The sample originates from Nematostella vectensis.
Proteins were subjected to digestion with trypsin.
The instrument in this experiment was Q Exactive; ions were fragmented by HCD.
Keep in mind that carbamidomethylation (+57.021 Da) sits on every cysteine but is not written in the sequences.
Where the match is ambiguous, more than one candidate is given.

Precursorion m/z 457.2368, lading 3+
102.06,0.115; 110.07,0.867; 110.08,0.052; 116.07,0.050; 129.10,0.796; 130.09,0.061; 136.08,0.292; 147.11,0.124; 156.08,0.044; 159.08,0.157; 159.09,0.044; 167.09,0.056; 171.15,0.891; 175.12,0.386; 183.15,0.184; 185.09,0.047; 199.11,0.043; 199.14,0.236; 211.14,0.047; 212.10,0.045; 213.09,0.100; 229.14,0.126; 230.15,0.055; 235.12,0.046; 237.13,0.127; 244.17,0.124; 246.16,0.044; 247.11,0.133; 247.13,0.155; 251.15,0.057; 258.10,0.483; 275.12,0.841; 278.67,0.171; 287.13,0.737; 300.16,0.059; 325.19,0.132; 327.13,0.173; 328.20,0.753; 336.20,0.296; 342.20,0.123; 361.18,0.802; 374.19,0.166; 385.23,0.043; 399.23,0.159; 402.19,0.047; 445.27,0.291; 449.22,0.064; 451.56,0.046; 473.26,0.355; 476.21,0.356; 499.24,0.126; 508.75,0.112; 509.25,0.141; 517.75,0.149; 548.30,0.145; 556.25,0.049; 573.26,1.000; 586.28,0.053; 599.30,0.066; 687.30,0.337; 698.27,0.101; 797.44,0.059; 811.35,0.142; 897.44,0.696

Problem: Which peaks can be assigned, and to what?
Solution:
175.12 y1+ +R
361.18 y3+ +GE
476.21 y4+ +D
573.26 y5+ +P
287.13 y5++
687.30 y6+ +N
897.44 y8+ +PL
449.22 y8++
517.75 y9++ +H
586.28 y10++ +H
199.14 b2+ +VV
336.20 b3+ +H
473.26 b4+ +H
237.13 b4++
342.20 b6++ +PL
797.44 b7+ +N
399.23 b7++
508.75 y9-H2O++
171.15 a2+
445.27 a4+
451.56 prec-NH3+++
183.15 internal-PL-CO
185.09 internal-PD-CO
211.14 internal-PL
212.10 internal-NP
213.09 internal-PD
235.12 internal-HP
247.13 internal-HH-CO
275.12 internal-HH
325.19 internal-PLN
327.13 internal-NPD
374.19 internal-VHH
102.06 imm. E
110.07 imm. H
509.25 y9-H2O++ 13C

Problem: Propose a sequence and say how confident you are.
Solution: VVHHPLNPDGER
Confidence: 0.99
Alternatives: none in contention

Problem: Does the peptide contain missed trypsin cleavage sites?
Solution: No.

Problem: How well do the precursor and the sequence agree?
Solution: Calc. m/z 457.2372, error -0.9 ppm.

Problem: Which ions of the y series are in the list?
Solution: y1, y3, y4, y5, y6, y8, y9 and y10.

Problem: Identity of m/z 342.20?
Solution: m/z 342.20, ion b6++, the first 6 residues (VVHHPL), charge 2+.